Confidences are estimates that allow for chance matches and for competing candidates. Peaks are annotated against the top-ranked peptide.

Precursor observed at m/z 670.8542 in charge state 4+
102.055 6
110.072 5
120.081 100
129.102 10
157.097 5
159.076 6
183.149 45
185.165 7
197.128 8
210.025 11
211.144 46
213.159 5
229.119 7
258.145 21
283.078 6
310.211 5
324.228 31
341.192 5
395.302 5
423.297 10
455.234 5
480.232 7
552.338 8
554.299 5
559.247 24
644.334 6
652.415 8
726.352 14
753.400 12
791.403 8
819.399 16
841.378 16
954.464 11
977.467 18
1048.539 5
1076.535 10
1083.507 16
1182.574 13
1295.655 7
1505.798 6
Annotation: no assignments
Sequence: unassigned

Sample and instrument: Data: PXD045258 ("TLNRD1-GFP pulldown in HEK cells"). The sample comes from Homo sapiens. Affinity purification of GFP-tagged TLNRD1 versus GFP alone from transiently transfected HEK293T cells to identify TLNRD1 binding partners. Three biological replicates per bait were analysed by LC-MS/MS. Enzymatic digestion was performed using trypsin. Fragmentation: HCD; instrument: Orbitrap Fusion Lumos.